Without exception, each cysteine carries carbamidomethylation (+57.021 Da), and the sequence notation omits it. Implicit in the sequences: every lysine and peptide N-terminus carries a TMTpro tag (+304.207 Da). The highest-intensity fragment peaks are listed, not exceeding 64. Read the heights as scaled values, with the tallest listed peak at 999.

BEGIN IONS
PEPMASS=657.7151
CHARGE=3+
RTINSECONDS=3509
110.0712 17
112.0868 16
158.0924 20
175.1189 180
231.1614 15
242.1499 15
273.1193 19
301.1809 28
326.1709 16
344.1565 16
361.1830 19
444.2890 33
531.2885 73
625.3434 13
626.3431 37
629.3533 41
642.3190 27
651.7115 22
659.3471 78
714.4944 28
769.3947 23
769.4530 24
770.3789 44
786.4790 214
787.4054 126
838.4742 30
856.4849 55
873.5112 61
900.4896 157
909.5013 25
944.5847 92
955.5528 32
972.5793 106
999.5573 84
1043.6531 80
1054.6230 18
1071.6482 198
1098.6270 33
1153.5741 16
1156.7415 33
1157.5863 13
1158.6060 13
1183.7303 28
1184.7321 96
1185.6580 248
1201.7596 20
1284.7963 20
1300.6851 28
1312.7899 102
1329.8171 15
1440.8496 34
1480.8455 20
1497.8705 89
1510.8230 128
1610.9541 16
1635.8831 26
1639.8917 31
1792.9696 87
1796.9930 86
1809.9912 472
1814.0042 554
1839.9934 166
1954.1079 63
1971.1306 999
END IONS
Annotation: y1 +R at 175.1189, y3 +AD at 361.1830, y5 +GL at 531.2885, y6 +Q at 659.3471, y7 +Q at 787.4054, y8 +L at 900.4896, y9 +V at 999.5573, y10 +V at 1098.6270, y11 +S at 1185.6580, y12 +D at 1300.6851, y14 +PL at 1510.8230, b1++ +R at 231.1614, b4 +PLD at 786.4790, b5 +S at 873.5112, b6 +V at 972.5793, b7 +V at 1071.6482, b8 +L at 1184.7321, b9 +Q at 1312.7899, b10 +Q at 1440.8496, b11 +G at 1497.8705, b12 +L at 1610.9541, y1-NH3 at 158.0924, y2-NH3 at 273.1193, y3-NH3 at 344.1565, y6-NH3 at 642.3190, y7-H2O at 769.3947, y7-NH3 at 770.3789, b4-NH3 at 769.4530, b5-NH3 at 856.4849, b6-NH3 at 955.5528, b7-NH3 at 1054.6230, b11-NH3 at 1480.8455, a6 at 944.5847, a7 at 1043.6531, a8 at 1156.7415, a9 at 1284.7963, p-H2O+++ at 651.7115, p at 1971.1306, internal LQ at 242.1499, internal PLD at 326.1709, R-NH3 immonium at 112.0868
Best match: RPLDSVVLQQGLADR (high)
Formula: C79[13C]7H148N24[15N]2O26
Calculated mass: 1970.1234 Da
Precursor error: +0.1 ppm
Explained intensity: 67%
Cleavages seen: 12 of 14
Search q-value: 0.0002
Protein's organism: Rattus norvegicus
Precursor neutral mass: 1970.123 Da
Stretches of unproven order: P2-L3, A13-D14

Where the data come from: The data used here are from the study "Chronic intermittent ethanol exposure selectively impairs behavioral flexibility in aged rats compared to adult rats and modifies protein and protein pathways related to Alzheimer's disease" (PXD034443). Organism: Rattus norvegicus. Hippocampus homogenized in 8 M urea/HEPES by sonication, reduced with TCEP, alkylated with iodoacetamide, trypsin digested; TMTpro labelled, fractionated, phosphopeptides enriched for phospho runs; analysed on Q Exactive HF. Sample details: material: hippocampus; time: aged (70 weeks old at start); tmt mix: ethanol gavage and water gavage rats; fraction: 4. Proteolysis was carried out with trypsin. Instrument for these spectra: Q Exactive HF.